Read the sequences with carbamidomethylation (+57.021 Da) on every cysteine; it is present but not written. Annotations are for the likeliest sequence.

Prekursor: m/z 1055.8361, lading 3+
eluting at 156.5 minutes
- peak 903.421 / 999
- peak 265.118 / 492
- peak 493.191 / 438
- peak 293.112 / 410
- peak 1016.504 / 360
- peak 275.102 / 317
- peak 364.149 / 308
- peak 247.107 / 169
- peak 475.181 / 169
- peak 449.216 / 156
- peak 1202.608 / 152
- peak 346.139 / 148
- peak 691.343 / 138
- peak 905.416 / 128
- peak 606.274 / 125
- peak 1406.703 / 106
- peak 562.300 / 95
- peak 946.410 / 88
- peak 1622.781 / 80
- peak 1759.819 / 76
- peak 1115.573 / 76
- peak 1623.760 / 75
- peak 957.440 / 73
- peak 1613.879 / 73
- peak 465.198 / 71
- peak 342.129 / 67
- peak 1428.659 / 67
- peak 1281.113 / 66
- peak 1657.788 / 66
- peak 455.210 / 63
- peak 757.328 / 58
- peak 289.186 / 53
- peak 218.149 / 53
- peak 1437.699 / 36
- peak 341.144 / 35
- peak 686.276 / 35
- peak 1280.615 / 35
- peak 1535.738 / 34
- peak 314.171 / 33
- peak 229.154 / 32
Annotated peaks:
218.149	y2+
265.118	a2+
275.102	b2-H2O+
289.186	y3+
293.112	b2+
314.171	internal-AEI
342.129	internal-PDE
346.139	b3-H2O+
364.149	b3+
449.216	y4+
455.210	internal-LPDE
465.198	a4+
475.181	b4-H2O+
493.191	b4+
562.300	y5+
606.274	b5+
686.276	internal-PDELCA
691.343	y6+
903.421	y8+
946.410	b8-H2O+
1016.504	y9+
1115.573	y10+
1202.608	y11+
1280.615	y23++
1281.113	y23++ iso1
1406.703	y13+
1535.738	y14+
1622.781	y15+
Possible identities:
1. (ac)-SYAEIEQTITLDHSEGFSVLPDELCAAK - 85%
2. anything else - 15%
Mods: acetylation on the N-terminus
Precursor error: +0.2 ppm
Share of listed intensity explained: 85%
Cleavages seen: 16 of 27
Observed mass: 3164.486 Da
Order not fixed by the main ion series: S1-Y2, E6-H13, G16-F17, P21-D22, A27-K28

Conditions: Sample source (organism): Mus musculus. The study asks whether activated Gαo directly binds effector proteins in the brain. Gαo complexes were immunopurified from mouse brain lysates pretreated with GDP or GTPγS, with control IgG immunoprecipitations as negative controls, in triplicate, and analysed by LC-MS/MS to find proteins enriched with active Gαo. The sample: material: whole brain lysate immunoprecipitate; treatment: anti-Gαo IP, GTPγS; dose: 100 µM nucleotide; extract: gel plug in-gel tryptic digest. Protein digestion was performed with trypsin. Tandem mass spectra were obtained on Q Exactive Plus by means of HCD fragmentation.